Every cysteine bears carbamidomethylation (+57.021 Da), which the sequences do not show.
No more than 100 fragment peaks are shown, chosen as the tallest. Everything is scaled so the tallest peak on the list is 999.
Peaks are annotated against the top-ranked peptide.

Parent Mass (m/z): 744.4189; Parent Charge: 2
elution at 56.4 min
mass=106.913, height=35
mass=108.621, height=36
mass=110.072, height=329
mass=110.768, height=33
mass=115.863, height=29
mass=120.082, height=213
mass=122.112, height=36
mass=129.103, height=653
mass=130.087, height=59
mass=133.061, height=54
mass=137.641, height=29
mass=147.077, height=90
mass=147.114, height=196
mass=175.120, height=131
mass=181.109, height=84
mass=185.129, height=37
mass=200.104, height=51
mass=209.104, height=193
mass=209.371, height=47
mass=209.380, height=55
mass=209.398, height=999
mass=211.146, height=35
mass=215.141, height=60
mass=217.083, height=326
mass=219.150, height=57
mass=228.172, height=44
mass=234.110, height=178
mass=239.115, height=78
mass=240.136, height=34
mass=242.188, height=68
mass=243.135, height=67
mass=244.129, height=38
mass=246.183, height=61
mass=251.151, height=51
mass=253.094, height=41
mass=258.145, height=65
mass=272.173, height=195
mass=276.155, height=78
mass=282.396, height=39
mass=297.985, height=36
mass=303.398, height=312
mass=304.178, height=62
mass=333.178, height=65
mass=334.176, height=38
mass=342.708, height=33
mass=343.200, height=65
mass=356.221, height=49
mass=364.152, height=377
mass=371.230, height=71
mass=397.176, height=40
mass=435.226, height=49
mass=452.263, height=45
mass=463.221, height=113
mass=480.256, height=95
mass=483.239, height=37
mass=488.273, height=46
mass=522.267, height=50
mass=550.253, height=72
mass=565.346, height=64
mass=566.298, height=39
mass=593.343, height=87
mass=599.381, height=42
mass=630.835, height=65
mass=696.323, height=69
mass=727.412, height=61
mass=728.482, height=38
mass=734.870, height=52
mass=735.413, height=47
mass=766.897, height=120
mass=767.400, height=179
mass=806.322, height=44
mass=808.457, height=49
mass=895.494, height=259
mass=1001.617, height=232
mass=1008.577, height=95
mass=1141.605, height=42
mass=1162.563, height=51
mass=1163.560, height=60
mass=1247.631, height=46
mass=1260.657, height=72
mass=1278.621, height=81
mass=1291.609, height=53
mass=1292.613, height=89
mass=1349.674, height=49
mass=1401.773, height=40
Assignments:
| m/z | ion |
|---|---|
| 147.114 | y(1) +K |
| 246.183 | y(2) +V |
| 808.457 | y(7) |
| 895.494 | y(8) +S |
| 1008.577 | y(9) +I |
| 1260.657 | y(11) +DH |
| 630.835 | y(11)++ |
| 228.172 | b(2) +VK |
| 343.200 | b(3) +D |
| 480.256 | b(4) +H |
| 593.343 | b(5) +I |
| 1141.605 | b(10) |
| 129.103 | y(1)-H2O |
| 130.087 | y(1)-NH3 |
| 211.146 | b(2)-NH3 |
| 452.263 | a(4) |
| 565.346 | a(5) |
| 735.413 | precursor-H2O++ |
| 240.136 | internal-ISG-H2O |
| 258.145 | internal-ISG |
| 110.072 | imm(H) |
| 120.082 | imm(F) |
First choice: VKDHISGKEFTVK
Probability: 99%
Mods: none; Elemental formula: C67H110N18O20; Precursor mass error: +6.0 ppm; Explained intensity: 31%; Bonds covered: 8 of 12; Species: Drosophila melanogaster; Observed mass: 1486.823 Da; Order not shown by the fragments: V1-K2, G7-F10

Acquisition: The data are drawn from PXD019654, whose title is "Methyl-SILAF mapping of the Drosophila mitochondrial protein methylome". Organism: Drosophila melanogaster. Peptides were produced with trypsin as the protease. Precursor fragmentation: HCD.